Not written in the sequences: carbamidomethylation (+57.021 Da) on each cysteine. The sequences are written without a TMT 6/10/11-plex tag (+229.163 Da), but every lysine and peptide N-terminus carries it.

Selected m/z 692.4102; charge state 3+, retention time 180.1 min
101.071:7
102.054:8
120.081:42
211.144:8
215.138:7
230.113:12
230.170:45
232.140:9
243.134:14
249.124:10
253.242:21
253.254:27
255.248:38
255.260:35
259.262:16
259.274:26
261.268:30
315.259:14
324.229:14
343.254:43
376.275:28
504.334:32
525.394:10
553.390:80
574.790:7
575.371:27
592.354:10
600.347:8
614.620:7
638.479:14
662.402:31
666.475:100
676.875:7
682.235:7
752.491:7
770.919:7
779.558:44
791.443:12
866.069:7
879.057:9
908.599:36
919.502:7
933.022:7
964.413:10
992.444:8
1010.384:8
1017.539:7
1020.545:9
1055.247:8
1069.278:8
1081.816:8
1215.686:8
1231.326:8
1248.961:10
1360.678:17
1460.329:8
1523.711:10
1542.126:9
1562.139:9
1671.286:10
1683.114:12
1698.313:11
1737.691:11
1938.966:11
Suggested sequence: LPLIIEFTQESAQK
Certainty: 0.99
Mods: only the fixed ones
Elemental formula: C90[13C]8H161N19[15N]2O27
Intensity explained: 58%
Backbone bonds with an ion: 12 of 13
Order not fixed by the main ion series: P2-L3
Peak annotations:
666.475,b4
553.390,b3
230.170,whole tag
779.558,b5
343.254,b1
120.081,Imm-F
908.599,b6
504.334,y2
662.402,y4
376.275,y1
575.371,y3
315.259,a1
324.229,int(PLI)
243.134,int(IE)
638.479,a4
791.443,y5
230.113,int(TQ)
525.394,a3
249.124,int(FT)
1020.545,y7
211.144,int(PL)
102.054,Imm-E
215.138,int(IE-CO)
919.502,y6
101.071,Imm-Q

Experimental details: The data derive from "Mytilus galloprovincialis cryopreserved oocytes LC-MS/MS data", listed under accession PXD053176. The biological source of the sample is Mytilus galloprovincialis. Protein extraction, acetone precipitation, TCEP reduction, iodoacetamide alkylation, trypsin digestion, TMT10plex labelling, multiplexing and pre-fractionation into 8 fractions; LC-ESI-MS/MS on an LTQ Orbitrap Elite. Recorded for this sample: material: oocytes; multiplexed conditions: seawater control, DMSO 1.5 M, ethylene glycol 1.5 M, each cryoprotectant with flash freezing or monitored slow freezing; fraction: 7. Enzyme: trypsin. Source instrument: LTQ Orbitrap Elite.